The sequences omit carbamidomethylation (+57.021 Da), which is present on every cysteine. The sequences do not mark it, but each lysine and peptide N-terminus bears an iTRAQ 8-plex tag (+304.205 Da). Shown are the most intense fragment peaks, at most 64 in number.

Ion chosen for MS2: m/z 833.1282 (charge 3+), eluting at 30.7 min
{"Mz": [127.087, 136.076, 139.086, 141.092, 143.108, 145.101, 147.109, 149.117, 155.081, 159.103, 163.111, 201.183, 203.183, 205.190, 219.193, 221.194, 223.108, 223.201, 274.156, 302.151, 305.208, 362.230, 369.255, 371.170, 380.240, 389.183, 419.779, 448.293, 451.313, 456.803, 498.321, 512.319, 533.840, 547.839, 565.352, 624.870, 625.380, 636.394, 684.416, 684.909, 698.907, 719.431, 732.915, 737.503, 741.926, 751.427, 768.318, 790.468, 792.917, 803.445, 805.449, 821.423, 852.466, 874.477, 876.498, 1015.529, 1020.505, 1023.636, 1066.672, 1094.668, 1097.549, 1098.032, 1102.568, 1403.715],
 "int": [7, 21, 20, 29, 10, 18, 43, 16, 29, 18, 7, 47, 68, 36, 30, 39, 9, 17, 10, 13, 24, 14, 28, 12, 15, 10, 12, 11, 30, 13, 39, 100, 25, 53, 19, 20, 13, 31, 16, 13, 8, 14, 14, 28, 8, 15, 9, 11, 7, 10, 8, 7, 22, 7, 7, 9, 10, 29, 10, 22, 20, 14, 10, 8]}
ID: KTGQAPGFSYTDANK (99%)
Formula: C90[13C]21H177N28[15N]3O33 | Theoretical neutral mass: 2496.3741 Da | Error: -4.5 ppm | Explained intensity: 41% | Bond coverage: 13 of 14 | Protein match: Cytochrome c (CYCS, P62894) | Taxon: Bos taurus | Order not shown by the fragments: P6-G7
Annotation:
mz,ion
512.319,b4++
547.839,b5++
636.394,y3
451.313,y1
1023.636,b4
737.503,b1
369.255,b1++
305.208,intact tag
852.466,y5
1094.668,b5
136.076,imm Y
624.870,b7++
565.352,y2
751.427,y4
732.915,b9-H2O++
419.779,b2++
448.293,b3++
1066.672,a5
1102.568,y7
1015.529,y6
741.926,b9++
1403.715,y10
821.423,y13-H2O++

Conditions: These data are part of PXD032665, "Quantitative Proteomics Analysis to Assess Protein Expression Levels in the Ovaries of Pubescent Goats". Material from Capra hircus was analysed. Sample details: strain: Anhui white goat; material: ovary; itraq mix: prepubertal and pubertal ovaries. Peptides were generated by digestion with trypsin. What were the spectra measured on? Q Exactive HF.